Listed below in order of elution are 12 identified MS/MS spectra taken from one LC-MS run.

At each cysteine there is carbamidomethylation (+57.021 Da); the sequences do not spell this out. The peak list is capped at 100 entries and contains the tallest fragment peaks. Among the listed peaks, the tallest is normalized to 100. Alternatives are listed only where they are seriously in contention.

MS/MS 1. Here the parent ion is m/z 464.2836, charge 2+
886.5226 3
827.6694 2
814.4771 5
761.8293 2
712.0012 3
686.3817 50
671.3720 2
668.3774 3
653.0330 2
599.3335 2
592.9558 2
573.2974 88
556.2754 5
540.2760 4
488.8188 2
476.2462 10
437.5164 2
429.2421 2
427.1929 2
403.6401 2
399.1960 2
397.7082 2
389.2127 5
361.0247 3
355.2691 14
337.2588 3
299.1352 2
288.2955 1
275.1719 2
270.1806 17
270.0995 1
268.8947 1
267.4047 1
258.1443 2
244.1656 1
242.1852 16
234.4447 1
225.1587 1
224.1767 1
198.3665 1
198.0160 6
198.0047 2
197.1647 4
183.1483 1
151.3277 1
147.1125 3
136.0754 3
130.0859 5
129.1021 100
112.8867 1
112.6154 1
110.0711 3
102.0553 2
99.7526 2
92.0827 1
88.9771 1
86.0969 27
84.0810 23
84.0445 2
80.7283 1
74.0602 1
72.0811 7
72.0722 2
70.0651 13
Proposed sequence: IKLPSNQK
Posterior probability: 0.99
Other candidates: none found
What each peak is:
y1: 147.1125
y2: 275.1719
y3: 389.2127
y4: 476.2462
y5: 573.2974
y6: 686.3817
y7: 814.4771
b2: 242.1852
b3: 355.2691
b5++: 270.1806
y1-H2O: 129.1021
y1-NH3: 130.0859
y2-NH3: 258.1443
y5-NH3: 556.2754
y6-H2O: 668.3774
b2-H2O: 224.1767
b2-NH3: 225.1587
b3-H2O: 337.2588
internal PSN: 299.1352
internal PSNQ: 427.1929
immonium P: 70.0651
immonium Q-NH3: 84.0445
immonium K-NH3: 84.0810
immonium L/I: 86.0969

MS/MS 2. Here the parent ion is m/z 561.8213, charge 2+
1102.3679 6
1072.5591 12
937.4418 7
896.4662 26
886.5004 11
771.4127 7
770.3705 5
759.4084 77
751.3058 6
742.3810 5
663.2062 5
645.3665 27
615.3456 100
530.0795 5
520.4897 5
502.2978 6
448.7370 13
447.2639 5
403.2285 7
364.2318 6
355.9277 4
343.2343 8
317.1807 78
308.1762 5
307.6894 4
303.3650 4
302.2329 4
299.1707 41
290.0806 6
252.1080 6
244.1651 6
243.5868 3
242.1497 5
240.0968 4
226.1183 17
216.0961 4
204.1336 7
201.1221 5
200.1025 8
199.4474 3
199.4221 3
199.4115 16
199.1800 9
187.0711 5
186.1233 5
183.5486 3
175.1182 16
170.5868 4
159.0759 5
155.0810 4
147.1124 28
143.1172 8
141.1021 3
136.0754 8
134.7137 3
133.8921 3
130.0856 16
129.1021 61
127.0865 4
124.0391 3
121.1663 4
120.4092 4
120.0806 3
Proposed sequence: LIHNLQSAAR
Posterior probability: 0.90
Other candidates: none found
What each peak is:
y1: 175.1182
y6: 645.3665
y7: 759.4084
y8: 896.4662
y8++: 448.7370
b3: 364.2318
y7-NH3: 742.3810
a2: 199.1800

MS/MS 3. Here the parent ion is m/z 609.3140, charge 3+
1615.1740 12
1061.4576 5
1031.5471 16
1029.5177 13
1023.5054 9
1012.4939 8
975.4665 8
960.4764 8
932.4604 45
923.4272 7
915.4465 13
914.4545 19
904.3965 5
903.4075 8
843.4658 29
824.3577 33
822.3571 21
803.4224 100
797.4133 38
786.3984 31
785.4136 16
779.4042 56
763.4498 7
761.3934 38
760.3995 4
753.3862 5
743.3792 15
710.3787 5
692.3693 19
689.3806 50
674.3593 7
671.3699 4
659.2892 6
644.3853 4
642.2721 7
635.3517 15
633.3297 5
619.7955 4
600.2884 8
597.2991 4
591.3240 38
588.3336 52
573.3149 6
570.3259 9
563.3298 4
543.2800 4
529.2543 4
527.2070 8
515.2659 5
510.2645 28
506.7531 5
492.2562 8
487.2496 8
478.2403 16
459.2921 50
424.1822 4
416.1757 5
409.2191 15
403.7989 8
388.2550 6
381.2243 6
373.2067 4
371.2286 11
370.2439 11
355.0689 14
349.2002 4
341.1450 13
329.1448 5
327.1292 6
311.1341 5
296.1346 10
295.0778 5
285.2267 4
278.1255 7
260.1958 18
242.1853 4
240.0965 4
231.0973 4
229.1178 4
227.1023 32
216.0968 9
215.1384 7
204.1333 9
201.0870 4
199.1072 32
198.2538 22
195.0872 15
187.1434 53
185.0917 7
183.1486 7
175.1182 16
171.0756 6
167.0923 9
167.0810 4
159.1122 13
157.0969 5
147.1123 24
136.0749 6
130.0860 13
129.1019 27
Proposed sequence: TIGHTVTSPENTEAQLK
Posterior probability: 0.99
Other candidates: none found
What each peak is:
y1: 147.1123
y2: 260.1958
y3: 388.2550
y4: 459.2921
y5: 588.3336
y6: 689.3806
y7: 803.4224
y8: 932.4604
y9: 1029.5177
y9++: 515.2659
b2: 215.1384
b4: 409.2191
b5: 510.2645
b7: 710.3787
b8: 797.4133
b10: 1023.5054
b12++: 619.7955
y1-H2O: 129.1019
y1-NH3: 130.0860
y2-H2O: 242.1853
y3-H2O: 370.2439
y3-NH3: 371.2286
y5-H2O: 570.3259
y6-H2O: 671.3699
y7-H2O: 785.4136
y7-NH3: 786.3984
y8-H2O: 914.4545
y8-NH3: 915.4465
y9-NH3: 1012.4939
y9-NH3++: 506.7531
b5-H2O: 492.2562
b6-H2O: 591.3240
b7-H2O: 692.3693
b8-H2O: 779.4042
a2: 187.1434
a4: 381.2243
internal SP-CO: 157.0969
internal SP-H2O: 167.0810
internal GH-CO: 167.0923
internal SP: 185.0917
internal GH: 195.0872
internal PE-CO: 199.1072
internal EA: 201.0870
internal NT: 216.0968
internal PE: 227.1023
internal TE: 231.0973
internal GHT-H2O: 278.1255
internal GHT: 296.1346
internal EAQ-H2O: 311.1341
internal EAQ: 329.1448
internal PEN: 341.1450
internal NTEA: 416.1757
internal PENTEA: 642.2721

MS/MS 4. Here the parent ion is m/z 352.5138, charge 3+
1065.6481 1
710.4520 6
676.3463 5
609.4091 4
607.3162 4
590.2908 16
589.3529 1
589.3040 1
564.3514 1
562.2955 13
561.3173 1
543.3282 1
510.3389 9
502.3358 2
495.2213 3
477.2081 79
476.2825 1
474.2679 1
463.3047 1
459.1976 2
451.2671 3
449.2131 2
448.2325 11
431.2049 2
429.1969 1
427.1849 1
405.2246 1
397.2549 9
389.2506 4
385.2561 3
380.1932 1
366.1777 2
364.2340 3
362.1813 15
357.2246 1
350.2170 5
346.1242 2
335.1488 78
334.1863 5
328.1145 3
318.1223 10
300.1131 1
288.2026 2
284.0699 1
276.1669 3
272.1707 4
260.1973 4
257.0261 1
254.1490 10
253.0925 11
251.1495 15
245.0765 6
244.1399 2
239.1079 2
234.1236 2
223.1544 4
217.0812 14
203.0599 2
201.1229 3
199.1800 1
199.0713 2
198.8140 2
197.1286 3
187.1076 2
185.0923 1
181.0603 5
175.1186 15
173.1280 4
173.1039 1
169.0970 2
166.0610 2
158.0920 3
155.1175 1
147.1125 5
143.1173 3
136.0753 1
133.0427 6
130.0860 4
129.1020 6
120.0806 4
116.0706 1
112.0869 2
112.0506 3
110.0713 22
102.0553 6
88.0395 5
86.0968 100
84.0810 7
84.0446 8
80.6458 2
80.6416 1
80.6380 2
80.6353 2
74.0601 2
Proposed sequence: ELHDLICR
Posterior probability: 0.99
Other candidates: none found
What each peak is:
y1: 175.1186
y2: 335.1488
y3: 448.2325
y4: 561.3173
y5: 676.3463
b3: 380.1932
b4: 495.2213
y1-NH3: 158.0920
y2-NH3: 318.1223
y3-NH3: 431.2049
b3-H2O: 362.1813
b4-H2O: 477.2081
b4-H2O++: 239.1079
b5-H2O: 590.2908
a1: 102.0553
internal LH-CO: 223.1544
internal LH: 251.1495
internal HD: 253.0925
internal LHD: 366.1777
immonium E-H2O: 84.0446
immonium L/I: 86.0968
immonium D: 88.0395
immonium H: 110.0713
immonium R-NH3: 112.0869
immonium C(cam): 133.0427

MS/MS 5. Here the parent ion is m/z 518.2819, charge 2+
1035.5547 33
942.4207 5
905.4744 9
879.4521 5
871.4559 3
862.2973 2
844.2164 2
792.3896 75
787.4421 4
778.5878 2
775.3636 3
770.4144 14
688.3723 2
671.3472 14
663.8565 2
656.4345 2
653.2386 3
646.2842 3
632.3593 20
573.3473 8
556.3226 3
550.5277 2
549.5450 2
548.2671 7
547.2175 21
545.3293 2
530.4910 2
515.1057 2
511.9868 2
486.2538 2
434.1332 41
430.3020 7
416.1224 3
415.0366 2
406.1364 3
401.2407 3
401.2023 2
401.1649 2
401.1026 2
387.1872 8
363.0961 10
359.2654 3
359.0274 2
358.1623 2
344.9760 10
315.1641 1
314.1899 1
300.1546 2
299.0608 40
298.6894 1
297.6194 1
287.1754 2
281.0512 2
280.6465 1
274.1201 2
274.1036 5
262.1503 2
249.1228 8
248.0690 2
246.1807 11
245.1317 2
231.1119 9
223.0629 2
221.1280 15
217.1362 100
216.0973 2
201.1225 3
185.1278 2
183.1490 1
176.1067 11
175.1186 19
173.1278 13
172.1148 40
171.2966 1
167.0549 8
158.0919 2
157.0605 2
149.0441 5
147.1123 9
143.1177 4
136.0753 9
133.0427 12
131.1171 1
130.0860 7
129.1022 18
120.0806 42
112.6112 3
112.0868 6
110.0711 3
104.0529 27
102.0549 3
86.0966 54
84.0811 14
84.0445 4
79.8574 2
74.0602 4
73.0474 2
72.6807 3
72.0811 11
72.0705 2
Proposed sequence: FTVDELRR
Posterior probability: 0.90
Other candidates: none found
What each peak is:
y1: 175.1186
y4: 573.3473
y4++: 287.1754
y5: 688.3723
y6: 787.4421
b2: 249.1228
y1-NH3: 158.0919
y2-NH3: 314.1899
y4-NH3: 556.3226
y5-NH3: 671.3472
y6-NH3: 770.4144
y7-NH3: 871.4559
b2-H2O: 231.1119
a2: 221.1280
parent: 1035.5547
internal DEL: 358.1623
immonium V: 72.0811
immonium T: 74.0602
immonium E-H2O: 84.0445
immonium L/I: 86.0966
immonium E: 102.0549
immonium R-NH3: 112.0868
immonium F: 120.0806
Probable second peptide in the scan: MICSDAIVK (2+), giving y1 147.1123, b2 245.1317, y2 246.1807, y3 359.2654, y4 430.3020, y5 545.3293, y6 632.3593, y7 792.3896, y8 905.4744

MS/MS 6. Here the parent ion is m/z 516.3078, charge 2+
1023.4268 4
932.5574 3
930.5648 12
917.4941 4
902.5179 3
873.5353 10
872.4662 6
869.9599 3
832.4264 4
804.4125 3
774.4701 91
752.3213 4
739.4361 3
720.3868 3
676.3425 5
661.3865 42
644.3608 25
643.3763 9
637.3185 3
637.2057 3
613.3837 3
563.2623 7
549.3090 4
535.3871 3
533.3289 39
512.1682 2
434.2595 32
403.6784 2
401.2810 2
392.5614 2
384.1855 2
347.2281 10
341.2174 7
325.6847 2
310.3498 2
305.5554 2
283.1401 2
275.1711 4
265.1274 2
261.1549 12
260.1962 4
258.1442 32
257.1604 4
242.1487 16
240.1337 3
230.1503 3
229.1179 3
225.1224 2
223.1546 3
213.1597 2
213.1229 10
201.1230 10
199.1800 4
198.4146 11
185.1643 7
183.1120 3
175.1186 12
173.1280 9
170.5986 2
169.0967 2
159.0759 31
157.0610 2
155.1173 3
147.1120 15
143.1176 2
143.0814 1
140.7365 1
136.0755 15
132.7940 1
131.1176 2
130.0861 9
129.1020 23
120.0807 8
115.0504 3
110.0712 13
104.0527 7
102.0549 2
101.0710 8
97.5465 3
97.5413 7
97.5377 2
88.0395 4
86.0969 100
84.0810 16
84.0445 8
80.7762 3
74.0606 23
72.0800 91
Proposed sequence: TGVLQVSSLK
Posterior probability: 0.99
Other candidates: none found
What each peak is:
y1: 147.1120
y2: 260.1962
y3: 347.2281
y4: 434.2595
y5: 533.3289
y6: 661.3865
y7: 774.4701
y8: 873.5353
y9: 930.5648
b2: 159.0759
b3: 258.1442
y1-H2O: 129.1020
y1-NH3: 130.0861
y6-H2O: 643.3763
y6-NH3: 644.3608
b3-H2O: 240.1337
a1: 74.0606
a3: 230.1503
internal SL-CO: 173.1280
internal SL-H2O: 183.1120
internal VL-CO: 185.1643
internal SL: 201.1230
internal VL: 213.1597
internal LQ: 242.1487
internal VLQ: 341.2174
immonium V: 72.0800
immonium Q-NH3: 84.0445
immonium K-NH3: 84.0810
immonium L/I: 86.0969
immonium Q: 101.0710

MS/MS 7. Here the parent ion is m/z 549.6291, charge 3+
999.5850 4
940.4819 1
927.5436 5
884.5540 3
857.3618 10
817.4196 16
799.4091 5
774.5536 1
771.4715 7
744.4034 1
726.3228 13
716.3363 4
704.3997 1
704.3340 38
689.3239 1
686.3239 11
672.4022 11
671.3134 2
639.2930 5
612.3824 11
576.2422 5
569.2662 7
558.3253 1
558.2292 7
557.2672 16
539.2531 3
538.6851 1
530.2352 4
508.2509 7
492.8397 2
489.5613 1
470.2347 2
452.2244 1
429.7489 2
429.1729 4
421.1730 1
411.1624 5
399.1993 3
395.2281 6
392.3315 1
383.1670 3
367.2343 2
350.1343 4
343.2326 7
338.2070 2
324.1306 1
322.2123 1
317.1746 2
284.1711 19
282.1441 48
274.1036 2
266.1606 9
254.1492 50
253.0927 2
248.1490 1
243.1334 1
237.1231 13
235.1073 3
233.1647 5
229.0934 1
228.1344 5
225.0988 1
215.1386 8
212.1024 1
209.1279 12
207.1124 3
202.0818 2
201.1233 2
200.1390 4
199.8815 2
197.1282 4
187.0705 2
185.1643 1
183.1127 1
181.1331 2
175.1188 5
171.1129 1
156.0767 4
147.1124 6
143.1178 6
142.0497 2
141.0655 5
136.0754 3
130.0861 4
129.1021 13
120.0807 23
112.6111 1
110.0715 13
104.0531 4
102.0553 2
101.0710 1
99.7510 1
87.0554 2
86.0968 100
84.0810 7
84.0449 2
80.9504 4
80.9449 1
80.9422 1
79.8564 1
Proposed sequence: GGIADSFDLVSNKPVK
Posterior probability: 0.90
Other candidates: none found
What each peak is:
y1: 147.1124
y3: 343.2326
y6: 672.4022
y7: 771.4715
y8: 884.5540
y9: 999.5850
b3: 228.1344
y1-H2O: 129.1021
y1-NH3: 130.0861
a2: 87.0554
a3: 200.1390
internal ADS: 274.1036
internal DSF: 350.1343
internal ADSF: 421.1730
immonium K-NH3: 84.0810
immonium L/I: 86.0968
immonium F: 120.0807
Probable second peptide in the scan: ELMSMGFER (2+), giving y1 175.1188, b2 243.1334, y4 508.2509, y5 639.2930, y6 726.3228, y7 857.3618

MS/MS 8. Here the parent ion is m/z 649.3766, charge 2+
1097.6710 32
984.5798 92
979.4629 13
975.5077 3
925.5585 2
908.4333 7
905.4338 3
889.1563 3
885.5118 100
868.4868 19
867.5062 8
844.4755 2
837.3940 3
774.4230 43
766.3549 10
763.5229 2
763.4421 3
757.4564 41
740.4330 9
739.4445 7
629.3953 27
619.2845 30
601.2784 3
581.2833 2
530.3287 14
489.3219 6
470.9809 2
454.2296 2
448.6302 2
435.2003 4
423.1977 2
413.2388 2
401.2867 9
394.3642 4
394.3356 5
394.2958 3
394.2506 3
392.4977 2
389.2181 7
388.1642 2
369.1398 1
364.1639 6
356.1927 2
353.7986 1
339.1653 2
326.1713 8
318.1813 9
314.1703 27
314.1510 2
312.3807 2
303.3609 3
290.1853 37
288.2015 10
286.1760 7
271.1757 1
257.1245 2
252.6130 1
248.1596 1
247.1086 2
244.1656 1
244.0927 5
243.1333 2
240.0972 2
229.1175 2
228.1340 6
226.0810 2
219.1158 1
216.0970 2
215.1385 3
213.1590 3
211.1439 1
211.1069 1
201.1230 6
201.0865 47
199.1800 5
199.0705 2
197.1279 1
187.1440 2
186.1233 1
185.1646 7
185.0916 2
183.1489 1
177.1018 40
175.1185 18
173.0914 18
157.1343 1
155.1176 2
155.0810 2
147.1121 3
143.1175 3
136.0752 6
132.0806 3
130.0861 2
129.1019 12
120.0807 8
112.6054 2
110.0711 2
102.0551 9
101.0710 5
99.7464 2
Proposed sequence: AEIVQQVELLR
Posterior probability: 0.99
Other candidates: none found
What each peak is:
y1: 175.1185
y2: 288.2015
y3: 401.2867
y4: 530.3287
y5: 629.3953
y6: 757.4564
y7: 885.5118
y8: 984.5798
y9: 1097.6710
b2: 201.0865
b3: 314.1703
b4: 413.2388
y2-NH3: 271.1757
y6-H2O: 739.4445
y6-NH3: 740.4330
y7-H2O: 867.5062
y7-NH3: 868.4868
a2: 173.0914
a3: 286.1760
internal IV-CO: 185.1646
internal VE-CO: 201.1230
internal VE-H2O: 211.1069
internal IV: 213.1590
internal EI-CO: 215.1385
internal VQ: 228.1340
internal VE: 229.1175
internal EI: 243.1333
internal QQ: 257.1245
internal VQQ: 356.1927
immonium Q: 101.0710
immonium E: 102.0551

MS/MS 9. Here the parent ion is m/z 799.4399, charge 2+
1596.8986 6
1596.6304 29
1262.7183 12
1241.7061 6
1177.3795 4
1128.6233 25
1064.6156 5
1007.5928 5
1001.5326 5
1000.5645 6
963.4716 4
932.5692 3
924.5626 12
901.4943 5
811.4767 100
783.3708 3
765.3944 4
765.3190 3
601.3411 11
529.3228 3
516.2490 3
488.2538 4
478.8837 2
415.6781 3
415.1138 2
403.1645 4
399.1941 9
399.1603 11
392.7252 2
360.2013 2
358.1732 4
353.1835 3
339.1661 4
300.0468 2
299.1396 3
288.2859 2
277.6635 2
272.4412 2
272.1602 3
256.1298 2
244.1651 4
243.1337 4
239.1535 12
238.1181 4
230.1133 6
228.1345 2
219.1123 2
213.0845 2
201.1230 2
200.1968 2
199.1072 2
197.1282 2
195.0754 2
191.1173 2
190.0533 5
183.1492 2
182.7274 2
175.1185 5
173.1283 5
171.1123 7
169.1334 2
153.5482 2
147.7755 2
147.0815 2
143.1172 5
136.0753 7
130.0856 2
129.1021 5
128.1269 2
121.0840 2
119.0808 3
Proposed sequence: GLTPTGM[Oxidation]LPLGALAGGR
Posterior probability: 0.99
Other candidates: none found
What each peak is:
y1: 175.1185
y4: 360.2013
y7: 601.3411
y9: 811.4767
y10: 924.5626
y12: 1128.6233
b2: 171.1123
b3: 272.1602
y11-CH4SO: 1007.5928
y12-CH4SO: 1064.6156
y14-CH4SO: 1262.7183
a2: 143.1172
a3: 244.1651
internal TP: 199.1072
internal PTG-H2O: 238.1181
internal PTG: 256.1298
internal PTGM[Oxidation]: 403.1645
internal PTGM[Oxidation]L: 516.2490

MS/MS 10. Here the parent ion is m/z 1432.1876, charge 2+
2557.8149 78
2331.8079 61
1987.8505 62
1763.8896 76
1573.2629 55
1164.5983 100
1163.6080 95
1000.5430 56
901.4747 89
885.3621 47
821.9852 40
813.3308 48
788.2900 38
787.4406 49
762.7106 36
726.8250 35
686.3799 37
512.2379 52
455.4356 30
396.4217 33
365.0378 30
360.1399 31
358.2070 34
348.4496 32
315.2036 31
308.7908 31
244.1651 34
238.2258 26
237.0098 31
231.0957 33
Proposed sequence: EVTEEAGDAVVGESEVVYVNTSQINPK
Posterior probability: 0.90
Other candidates: none found
What each peak is:
y2: 244.1651
y3: 358.2070
y6: 686.3799
y7: 787.4406
y8: 901.4747
y9: 1000.5430
y10: 1163.6080
y16: 1763.8896
b8-H2O: 813.3308
internal TEE: 360.1399

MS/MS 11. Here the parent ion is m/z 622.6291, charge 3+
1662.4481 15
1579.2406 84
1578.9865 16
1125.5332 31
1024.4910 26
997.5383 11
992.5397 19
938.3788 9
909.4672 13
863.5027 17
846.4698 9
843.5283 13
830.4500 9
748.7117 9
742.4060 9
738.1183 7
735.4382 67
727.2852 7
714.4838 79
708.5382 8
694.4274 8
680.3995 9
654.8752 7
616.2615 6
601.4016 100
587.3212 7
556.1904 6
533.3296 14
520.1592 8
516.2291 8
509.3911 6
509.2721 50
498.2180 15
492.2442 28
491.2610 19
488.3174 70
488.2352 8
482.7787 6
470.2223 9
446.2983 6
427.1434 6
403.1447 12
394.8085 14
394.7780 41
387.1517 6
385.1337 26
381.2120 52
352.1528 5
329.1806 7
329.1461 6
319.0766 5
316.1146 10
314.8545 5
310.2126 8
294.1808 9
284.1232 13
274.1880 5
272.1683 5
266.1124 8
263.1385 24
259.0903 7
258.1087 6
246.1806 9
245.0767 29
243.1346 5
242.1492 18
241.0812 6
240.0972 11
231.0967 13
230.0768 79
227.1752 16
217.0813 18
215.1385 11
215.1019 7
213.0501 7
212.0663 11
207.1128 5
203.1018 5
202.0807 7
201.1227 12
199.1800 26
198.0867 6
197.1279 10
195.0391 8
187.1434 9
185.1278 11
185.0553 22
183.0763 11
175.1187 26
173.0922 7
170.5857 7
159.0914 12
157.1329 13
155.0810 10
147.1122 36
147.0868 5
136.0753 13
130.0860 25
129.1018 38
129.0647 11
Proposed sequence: DNVDEATEEQLIQSFK
Posterior probability: 0.99
Other candidates: none found
What each peak is:
y1: 147.1122
y2: 294.1808
y3: 381.2120
y4: 509.2721
y6: 735.4382
y7: 863.5027
y8: 992.5397
b2: 230.0768
b3: 329.1461
y1-H2O: 129.1018
y1-NH3: 130.0860
y4-H2O: 491.2610
y4-NH3: 492.2442
y7-NH3: 846.4698
b2-H2O: 212.0663
b2-NH3: 213.0501
b4-NH3: 427.1434
b5-NH3: 556.1904
b7-H2O: 727.2852
a2: 202.0807
internal DEA: 316.1146
internal IQS: 329.1806
internal EEQ: 387.1517
Probable second peptide in the scan: LAGFSSETNNELITLVR (3+), giving y1 175.1187, b2 185.1278, b3 242.1492, y2 274.1880, y4 488.3174, y5 601.4016, y6 714.4838, y7 843.5283

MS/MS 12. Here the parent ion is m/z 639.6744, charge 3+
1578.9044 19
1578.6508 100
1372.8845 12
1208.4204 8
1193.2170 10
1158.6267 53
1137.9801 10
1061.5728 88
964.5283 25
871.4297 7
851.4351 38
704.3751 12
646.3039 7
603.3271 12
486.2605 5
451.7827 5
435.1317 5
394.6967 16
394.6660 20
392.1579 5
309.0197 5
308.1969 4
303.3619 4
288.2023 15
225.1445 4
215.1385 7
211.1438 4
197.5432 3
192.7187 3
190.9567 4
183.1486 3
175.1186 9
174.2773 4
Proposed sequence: LTSTDQIPPLFTWELR
Posterior probability: 0.99
Other candidates: none found
What each peak is:
y1: 175.1186
y2: 288.2023
y4: 603.3271
y5: 704.3751
y6: 851.4351
y7: 964.5283
y8: 1061.5728
y9: 1158.6267
b2: 215.1385
b6: 646.3039
internal IP-CO: 183.1486
internal IP: 211.1438
internal IPP: 308.1969

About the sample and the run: The biological material was derived from Schistosoma mansoni. Recorded for this sample: material: esophageal fragment of adult worm; time: adult, 45 days after mouse infection. Proteolysis was carried out with trypsin. Data were collected on Q Exactive HF.